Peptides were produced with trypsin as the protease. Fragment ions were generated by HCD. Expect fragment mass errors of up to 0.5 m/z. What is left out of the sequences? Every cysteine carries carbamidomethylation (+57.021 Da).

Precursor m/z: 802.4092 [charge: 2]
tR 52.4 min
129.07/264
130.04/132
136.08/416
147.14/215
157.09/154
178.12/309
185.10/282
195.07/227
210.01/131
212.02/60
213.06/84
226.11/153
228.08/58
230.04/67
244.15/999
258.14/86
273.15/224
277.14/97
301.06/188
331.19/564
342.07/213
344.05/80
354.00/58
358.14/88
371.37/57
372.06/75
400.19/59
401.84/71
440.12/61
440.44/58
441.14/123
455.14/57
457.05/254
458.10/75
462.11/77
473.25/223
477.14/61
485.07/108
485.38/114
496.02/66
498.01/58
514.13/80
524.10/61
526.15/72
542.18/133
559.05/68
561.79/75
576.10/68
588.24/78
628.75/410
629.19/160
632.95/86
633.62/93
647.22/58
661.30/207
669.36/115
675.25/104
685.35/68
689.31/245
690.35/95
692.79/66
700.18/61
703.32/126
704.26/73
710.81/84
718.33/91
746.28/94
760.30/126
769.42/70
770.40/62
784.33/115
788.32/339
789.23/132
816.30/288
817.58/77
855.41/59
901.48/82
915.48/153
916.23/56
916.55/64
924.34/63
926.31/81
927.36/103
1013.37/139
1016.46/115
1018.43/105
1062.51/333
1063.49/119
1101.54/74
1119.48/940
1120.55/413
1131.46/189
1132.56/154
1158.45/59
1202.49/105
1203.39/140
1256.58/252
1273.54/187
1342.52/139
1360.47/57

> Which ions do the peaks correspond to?
* 129.07 = y1-H2O+
* 136.08 = Imm-Y
* 147.14 = y1+
* 157.09 = a2+
* 185.10 = b2+
* 226.11 = y2-H2O+
* 244.15 = y2+
* 331.19 = y3+
* 455.14 = y5-H2O+
* 473.25 = y5+
* 485.07 = b4+
* 524.10 = b5-H2O+
* 542.18 = b5+
* 588.24 = y6+
* 628.75 = y12++
* 661.30 = a6+
* 685.35 = y7-H2O+
* 689.31 = b6+
* 690.35 = b6+ isotope
* 703.32 = y7+
* 704.26 = y7+ isotope
* 788.32 = b7+
* 789.23 = b7+ isotope
* 816.30 = y8+
* 901.48 = b8+
* 915.48 = y9+
* 1016.46 = b9+
* 1062.51 = y10+
* 1063.49 = y10+ isotope
* 1101.54 = y11-H2O+
* 1119.48 = y11+
* 1120.55 = y11+ isotope
* 1131.46 = b10+
* 1132.56 = b10+ isotope
* 1202.49 = b11+
* 1256.58 = y12+
* 1273.54 = b12+
* 1342.52 = b13-H2O+
* 1360.47 = b13+

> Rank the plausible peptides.
  IAYHGFVLDDAASPK - 0.99

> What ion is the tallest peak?
For m/z 244.15, the assignment is y2+: the last 2 residues (PK), charge 1+.

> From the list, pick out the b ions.
b2, b4, b5, b6, b7, b8, b9, b10, b11, b12 and b13.

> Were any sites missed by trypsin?
Zero.

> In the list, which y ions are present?
y1, y2, y3, y5, y6, y7, y8, y9, y10, y11 and y12.